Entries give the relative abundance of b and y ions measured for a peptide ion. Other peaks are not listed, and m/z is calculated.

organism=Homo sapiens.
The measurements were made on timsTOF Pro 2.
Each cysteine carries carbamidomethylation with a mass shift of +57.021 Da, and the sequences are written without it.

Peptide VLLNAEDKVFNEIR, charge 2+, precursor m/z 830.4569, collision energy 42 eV
- [288.203,17] (y2)
- [511.324,16] (b5)
- [531.289,100] (y4)
- [678.357,64] (y5)
- [777.425,39] (y6)
- [905.520,38] (y7)
- [982.557,17] (b9)
- [1020.547,94] (y8)
- [1129.625,80] (b10)
- [1149.590,16] (y9)
- [1220.627,44] (y10)
- [1334.670,41] (y11)
- [1372.711,42] (b12)

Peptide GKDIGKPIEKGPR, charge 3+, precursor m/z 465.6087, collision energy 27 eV
- [186.124,55] (b2)
- [272.172,11] (y2)
- [301.151,15] (b3)
- [329.193,48] (y3)
- [398.737,48] (y7++)
- [414.235,18] (b4)
- [457.288,5] (y4)
- [462.785,30] (y8++)
- [471.256,32] (b5)
- [491.296,37] (y9++)
- [547.838,41] (y10++)
- [586.331,71] (y5)
- [599.351,11] (b6)
- [605.351,33] (y11++)
- [696.404,16] (b7)
- [699.415,17] (y6)
- [796.468,100] (y7)
- [809.488,37] (b8)
- [924.562,23] (y8)
- [981.584,31] (y9)

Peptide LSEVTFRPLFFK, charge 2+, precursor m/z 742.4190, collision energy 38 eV
- [294.181,100] (y2)
- [330.166,86] (b3)
- [429.234,45] (b4)
- [441.250,95] (y3)
- [554.334,43] (y4)
- [651.386,39] (y5)
- [677.350,11] (b6)
- [807.488,10] (y6)
- [833.452,84] (b7)
- [954.556,51] (y7)
- [1043.588,76] (b9)
- [1055.604,76] (y8)
- [1154.672,80] (y9)
- [1190.657,26] (b10)
- [1283.715,21] (y10)
- [1337.725,11] (b11)
- [1370.747,67] (y11)

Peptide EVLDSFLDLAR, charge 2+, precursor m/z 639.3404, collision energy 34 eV
- [229.118,68] (b2)
- [246.156,35] (y2)
- [359.240,58] (y3)
- [474.267,85] (y4)
- [544.261,72] (b5)
- [587.351,66] (y5)
- [734.420,72] (y6)
- [804.414,46] (b7)
- [821.452,62] (y7)
- [936.479,100] (y8)
- [1032.525,31] (b9)
- [1049.563,52] (y9)

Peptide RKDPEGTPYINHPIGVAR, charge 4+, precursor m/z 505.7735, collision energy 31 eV
- [246.156,10] (y2)
- [285.203,31] (b2)
- [345.224,47] (y3)
- [375.224,50] (y7++)
- [400.230,60] (b3)
- [402.246,42] (y4)
- [441.227,43] (b8++)
- [497.283,9] (b4)
- [515.330,31] (y5)
- [522.759,44] (b9++)
- [570.320,77] (y10++)
- [579.301,10] (b10++)
- [612.383,76] (y6)
- [618.846,59] (y11++)
- [626.326,21] (b5)
- [749.442,30] (y7)
- [838.431,18] (b15++)
- [863.485,100] (y8)
- [976.569,45] (y9)
- [1271.638,11] (b11)

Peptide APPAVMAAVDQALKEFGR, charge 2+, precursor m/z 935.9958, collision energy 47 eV
- [266.150,71] (b3)
- [436.255,87] (b5)
- [508.251,94] (y4)
- [567.296,14] (b6)
- [636.346,100] (y5)
- [638.333,81] (b7)
- [709.370,16] (b8)
- [749.430,42] (y6)
- [808.439,29] (b9)
- [948.526,78] (y8)
- [1063.553,17] (y9)
- [1162.621,16] (y10)
- [1233.659,80] (y11)
- [1235.645,83] (b13)
- [1304.696,36] (y12)
- [1435.736,17] (y13)
- [1534.805,30] (y14)
- [1639.851,19] (b16)

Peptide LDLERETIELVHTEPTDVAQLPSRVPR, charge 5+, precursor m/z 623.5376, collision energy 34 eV
- [229.118,86] (b2)
- [371.240,13] (y3)
- [476.788,100] (y8++)
- [512.307,33] (y9++)
- [561.841,99] (y10++)
- [619.354,49] (y11++)
- [627.346,52] (b5)
- [669.878,66] (y12++)
- [711.426,29] (y6)
- [718.404,86] (y13++)
- [824.510,28] (y7)
- [833.450,89] (y15++)
- [857.436,59] (b7)
- [901.979,33] (y16++)
- [951.513,61] (y17++)
- [1072.577,61] (y19++)
- [1099.563,15] (b9)
- [1122.674,27] (y10)

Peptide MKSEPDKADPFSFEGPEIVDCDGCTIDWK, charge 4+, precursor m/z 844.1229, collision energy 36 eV
- [333.192,30] (y2)
- [448.219,10] (y3)
- [476.217,51] (b4)
- [501.732,50] (b9++)
- [561.303,37] (y4)
- [577.734,34] (y9++)
- [635.247,33] (y10++)
- [662.351,10] (y5)
- [805.845,72] (y13++)
- [879.403,9] (y7)
- [946.922,37] (b17++)
- [947.403,22] (y16++)
- [994.430,10] (y8)
- [1003.464,11] (b18++)
- [1052.998,100] (b19++)
- [1099.509,25] (b10)
- [1154.460,29] (y9)
- [1190.527,9] (b21++)
- [1269.487,33] (y10)
- [1368.556,9] (y11)
- [1666.742,9] (b15)

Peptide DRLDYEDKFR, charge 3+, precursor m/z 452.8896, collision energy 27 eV
- [322.187,14] (y2)
- [385.219,36] (b3)
- [450.282,50] (y3)
- [500.246,43] (b4)
- [565.309,76] (y4)
- [663.310,31] (b5)
- [694.352,100] (y5)
- [792.352,64] (b6)